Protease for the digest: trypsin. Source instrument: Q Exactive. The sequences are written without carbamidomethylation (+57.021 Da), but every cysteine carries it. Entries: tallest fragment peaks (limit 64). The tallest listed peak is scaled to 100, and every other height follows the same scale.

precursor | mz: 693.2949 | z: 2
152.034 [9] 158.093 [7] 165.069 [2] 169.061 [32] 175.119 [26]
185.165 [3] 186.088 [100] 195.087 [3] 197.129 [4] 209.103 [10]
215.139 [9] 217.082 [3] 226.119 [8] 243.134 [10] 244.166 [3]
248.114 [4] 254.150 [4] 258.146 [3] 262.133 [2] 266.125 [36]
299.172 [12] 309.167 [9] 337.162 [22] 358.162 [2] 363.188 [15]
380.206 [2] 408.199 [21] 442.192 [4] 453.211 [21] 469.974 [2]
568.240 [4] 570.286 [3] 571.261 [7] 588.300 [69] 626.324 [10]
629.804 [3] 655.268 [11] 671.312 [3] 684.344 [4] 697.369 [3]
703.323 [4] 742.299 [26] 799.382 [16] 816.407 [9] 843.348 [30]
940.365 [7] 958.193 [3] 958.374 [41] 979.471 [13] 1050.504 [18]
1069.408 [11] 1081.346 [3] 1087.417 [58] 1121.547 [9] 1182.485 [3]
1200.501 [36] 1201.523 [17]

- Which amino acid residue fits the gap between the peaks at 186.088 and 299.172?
  The difference is 113.084, which corresponds to leucine or isoleucine (L/I), residue mass 113.084.

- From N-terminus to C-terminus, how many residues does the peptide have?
  Residues: 12.

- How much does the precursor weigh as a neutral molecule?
  The neutral mass is 1384.575 Da, from (m/z − 1.00728) × 2.

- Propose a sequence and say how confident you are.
  GQIEDTSSDYDR, 0.99

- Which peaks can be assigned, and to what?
  175.119: y1, 453.211: y3, 568.240: y4, 655.268: y5, 742.299: y6, 843.348: y7, 958.374: y8, 1087.417: y9, 1200.501: y10, 186.088: b2, 299.172: b3, 940.365: y8-18, 1069.408: y9-18, 1182.485: y10-18, 169.061: b2-17, 158.093: a2, 215.139: internal IE-28, 217.082: internal DT, 243.134: internal IE, 358.162: internal IED

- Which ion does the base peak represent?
  m/z 186.088 corresponds to b2, i.e. the first 2 residues (GQ), charge 1+.

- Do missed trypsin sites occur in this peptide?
  Zero.

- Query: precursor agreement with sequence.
  The calculated m/z comes out at 693.2944, for an error of +0.7 ppm.

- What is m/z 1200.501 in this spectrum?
  The m/z 1200.501 peak is y10, meaning the last 10 residues (IEDTSSDYDR), charge 1+.